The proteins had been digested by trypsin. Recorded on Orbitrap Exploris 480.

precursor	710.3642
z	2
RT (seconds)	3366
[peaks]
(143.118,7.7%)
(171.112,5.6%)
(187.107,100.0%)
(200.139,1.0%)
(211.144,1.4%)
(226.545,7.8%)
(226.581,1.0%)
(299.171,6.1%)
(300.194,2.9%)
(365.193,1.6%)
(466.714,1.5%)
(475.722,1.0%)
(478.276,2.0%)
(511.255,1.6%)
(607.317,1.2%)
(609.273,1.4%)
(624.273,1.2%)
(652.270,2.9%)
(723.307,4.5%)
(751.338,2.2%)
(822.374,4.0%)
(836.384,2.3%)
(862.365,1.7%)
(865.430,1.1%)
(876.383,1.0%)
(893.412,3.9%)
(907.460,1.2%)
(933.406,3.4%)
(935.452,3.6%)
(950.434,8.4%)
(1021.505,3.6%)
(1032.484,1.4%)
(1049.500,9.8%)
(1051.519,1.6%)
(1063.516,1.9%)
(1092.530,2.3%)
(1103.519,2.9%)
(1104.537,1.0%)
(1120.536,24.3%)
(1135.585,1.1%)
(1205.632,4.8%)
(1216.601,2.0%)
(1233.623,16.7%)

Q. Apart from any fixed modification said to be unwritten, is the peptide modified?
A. No modifications to list.

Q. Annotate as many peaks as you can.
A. 187.107: y2 +PA; 300.194: y3 +L; 171.112: b2 +GL; 299.171: b3 +Q; 893.412: b8; 950.434: b9 +G; 475.722: b9++; 1049.500: b10 +V; 1120.536: b11 +A; 1233.623: b12 +L; 1104.537: y11-NH3; 876.383: b8-NH3; 933.406: b9-NH3; 466.714: b9-H2O++; 1032.484: b10-NH3; 1103.519: b11-NH3; 1216.601: b12-NH3; 143.118: a2; 1021.505: a10; 1205.632: a12; 211.144: int LP; 365.193: int HGVA

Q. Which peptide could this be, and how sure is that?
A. GLQVNDEHGVALPA
Confidence: 99%